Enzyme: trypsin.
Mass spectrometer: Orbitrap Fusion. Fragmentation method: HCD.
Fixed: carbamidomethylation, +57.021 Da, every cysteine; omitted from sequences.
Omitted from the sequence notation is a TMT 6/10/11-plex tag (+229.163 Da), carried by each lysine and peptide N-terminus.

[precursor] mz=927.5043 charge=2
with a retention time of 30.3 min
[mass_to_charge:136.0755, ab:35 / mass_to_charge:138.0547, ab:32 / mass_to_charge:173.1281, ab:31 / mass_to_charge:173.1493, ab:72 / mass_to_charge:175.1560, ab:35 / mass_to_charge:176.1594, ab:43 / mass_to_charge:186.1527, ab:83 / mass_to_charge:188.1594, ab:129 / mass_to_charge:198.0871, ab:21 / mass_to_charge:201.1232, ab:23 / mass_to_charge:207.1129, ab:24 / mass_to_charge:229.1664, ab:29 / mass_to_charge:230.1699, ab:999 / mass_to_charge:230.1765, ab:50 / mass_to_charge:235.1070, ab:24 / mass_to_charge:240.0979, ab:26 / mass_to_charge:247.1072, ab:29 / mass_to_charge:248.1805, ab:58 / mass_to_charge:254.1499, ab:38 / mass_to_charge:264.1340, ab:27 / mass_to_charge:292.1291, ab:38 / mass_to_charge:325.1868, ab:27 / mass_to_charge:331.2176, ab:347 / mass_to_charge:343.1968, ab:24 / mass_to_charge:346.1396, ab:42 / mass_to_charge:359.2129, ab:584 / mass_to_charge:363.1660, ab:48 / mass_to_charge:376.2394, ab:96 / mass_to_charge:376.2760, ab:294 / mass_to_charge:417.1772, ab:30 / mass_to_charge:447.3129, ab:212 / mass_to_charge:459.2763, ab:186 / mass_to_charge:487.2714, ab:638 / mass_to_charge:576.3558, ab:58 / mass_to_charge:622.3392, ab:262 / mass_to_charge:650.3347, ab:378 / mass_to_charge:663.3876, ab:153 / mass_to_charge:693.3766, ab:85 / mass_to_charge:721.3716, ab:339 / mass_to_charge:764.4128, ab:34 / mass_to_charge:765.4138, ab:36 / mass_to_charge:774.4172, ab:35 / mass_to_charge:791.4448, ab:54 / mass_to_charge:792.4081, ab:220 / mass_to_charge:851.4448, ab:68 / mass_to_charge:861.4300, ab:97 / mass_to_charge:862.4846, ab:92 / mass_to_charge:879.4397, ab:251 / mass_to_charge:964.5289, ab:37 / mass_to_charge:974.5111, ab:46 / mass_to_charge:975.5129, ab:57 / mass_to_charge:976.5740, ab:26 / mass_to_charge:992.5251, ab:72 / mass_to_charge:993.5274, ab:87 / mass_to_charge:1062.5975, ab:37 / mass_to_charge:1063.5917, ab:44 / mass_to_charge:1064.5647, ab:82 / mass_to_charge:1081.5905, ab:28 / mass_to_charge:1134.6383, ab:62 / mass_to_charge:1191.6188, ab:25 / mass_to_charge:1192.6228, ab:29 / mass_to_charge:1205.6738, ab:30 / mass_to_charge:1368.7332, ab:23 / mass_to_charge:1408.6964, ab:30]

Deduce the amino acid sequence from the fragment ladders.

In neutral form, the 2+ precursor at m/z 927.5043 has a mass of 1852.994 Da.

The y ions, taken from the C-terminus, build up from water plus a proton (19.018):
y1 376.2760: +357.2582 = K(+229.16)
y2 447.3129: +71.0369 = A
y3 576.3558: +129.0429 = E
y4 663.3876: +87.0318 = S
y5 791.4448: +128.0572 = Q
y6 862.4846: +71.0398 = A
y8 1062.5975: +200.1129 = a gap, perhaps L/I + S, or T + V
What is left from the last y ion to MH+: 791.40 = a gap, left open

b ladder (N-terminus first), start = proton (1.007):
b1 359.2129: +358.2056 = E with the terminal +229.16
b2 487.2714: +128.0585 = Q
b3 650.3347: +163.0633 = Y
b4 721.3716: +71.0369 = A
b5 792.4081: +71.0365 = A
b6 879.4397: +87.0316 = S
b7 992.5251: +113.0854 = L/I
b9 1191.6188: +199.0937 = a gap, perhaps A + Q

The matched peptide reads EQYAASLAQSEAK and has a calculated mass of 1852.994 Da. The ladders do not distinguish L from I.

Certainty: very high, 99%
Annotation: 376.2760 [y1], 447.3129 [y2], 576.3558 [y3], 663.3876 [y4], 791.4448 [y5], 862.4846 [y6], 1062.5975 [y8], 359.2129 [b1], 487.2714 [b2], 650.3347 [b3], 721.3716 [b4], 792.4081 [b5], 879.4397 [b6], 992.5251 [b7], 1191.6188 [b9], 774.4172 [y5-NH3], 861.4300 [b6-H2O], 974.5111 [b7-H2O], 331.2176 [a1], 459.2763 [a2], 622.3392 [a3], 693.3766 [a4], 764.4128 [a5], 851.4448 [a6], 964.5289 [a7], 173.1281 [int(SL-CO)], 201.1232 [int(SL)], 207.1129 [int(YA-CO)], 235.1070 [int(YA)], 264.1340 [int(QY-CO)], 292.1291 [int(QY)], 343.1968 [int(AASL)], 363.1660 [int(QYA)], 136.0755 [immonium Y], 230.1699 [tag ion], 993.5274 [b7 iso1], 1063.5917 [y8 iso1], 1192.6228 [b9 iso1]